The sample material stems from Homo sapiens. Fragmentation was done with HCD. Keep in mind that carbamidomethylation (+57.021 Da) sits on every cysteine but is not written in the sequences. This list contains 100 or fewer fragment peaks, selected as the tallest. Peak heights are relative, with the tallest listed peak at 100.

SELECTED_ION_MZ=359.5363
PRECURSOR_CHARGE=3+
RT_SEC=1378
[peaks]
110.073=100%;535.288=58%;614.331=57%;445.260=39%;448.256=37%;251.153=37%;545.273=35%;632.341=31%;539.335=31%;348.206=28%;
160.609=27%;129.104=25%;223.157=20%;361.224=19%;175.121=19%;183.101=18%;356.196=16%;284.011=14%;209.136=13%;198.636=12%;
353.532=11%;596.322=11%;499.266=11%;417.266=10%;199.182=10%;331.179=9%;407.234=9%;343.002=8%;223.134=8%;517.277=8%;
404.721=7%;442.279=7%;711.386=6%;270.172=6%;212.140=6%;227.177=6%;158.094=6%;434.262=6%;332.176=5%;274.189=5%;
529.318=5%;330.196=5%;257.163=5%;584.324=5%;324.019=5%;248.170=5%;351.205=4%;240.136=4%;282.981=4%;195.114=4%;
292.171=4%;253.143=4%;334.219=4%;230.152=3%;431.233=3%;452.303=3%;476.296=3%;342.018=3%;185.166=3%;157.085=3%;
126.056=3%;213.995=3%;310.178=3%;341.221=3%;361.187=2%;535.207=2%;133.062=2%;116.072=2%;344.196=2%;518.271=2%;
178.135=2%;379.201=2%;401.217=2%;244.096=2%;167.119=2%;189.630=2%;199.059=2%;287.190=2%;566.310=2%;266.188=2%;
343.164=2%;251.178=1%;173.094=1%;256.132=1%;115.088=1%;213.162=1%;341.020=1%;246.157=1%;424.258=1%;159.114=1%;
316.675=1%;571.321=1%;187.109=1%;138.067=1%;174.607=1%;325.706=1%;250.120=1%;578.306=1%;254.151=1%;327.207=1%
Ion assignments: [(175.121, "y1 +R"), (274.189, "y2 +V"), (361.224, "y3 +S"), (448.256, "y4 +S"), (535.288, "y5 +S"), (632.341, "y6 +P"), (316.675, "y6^2"), (251.153, "b2 +HL"), (348.206, "b3 +P"), (174.607, "b3^2"), (445.260, "b4 +P"), (223.134, "b4^2"), (158.094, "y1-NH3"), (257.163, "y2-NH3"), (344.196, "y3-NH3"), (431.233, "y4-NH3"), (517.277, "y5-H2O"), (614.331, "y6-H2O"), (711.386, "y7-H2O"), (356.196, "y7-H2O^2"), (404.721, "y8-H2O^2"), (330.196, "b3-H2O"), (223.157, "a2"), (417.266, "a4"), (353.532, "prec-H2O^3"), (159.114, "internal SV-CO"), (167.119, "internal PP-CO"), (187.109, "internal SV"), (195.114, "internal PP"), (379.201, "internal PPPS"), (110.073, "imm(H)")]
Candidate: HLPPPSSSVR
Confidence: 99%
Other contenders: none found
PTMs: none
Formula: C47H77N15O14
Calculated monoisotopic mass: 1075.5774 Da
Cleavages seen: 8 of 9
Protein: NHS-like protein 2 (NHSL2, Q5HYW2)
Taxon: Homo sapiens
Measured neutral mass: 1075.587 Da
Order taken from the database: H1-L2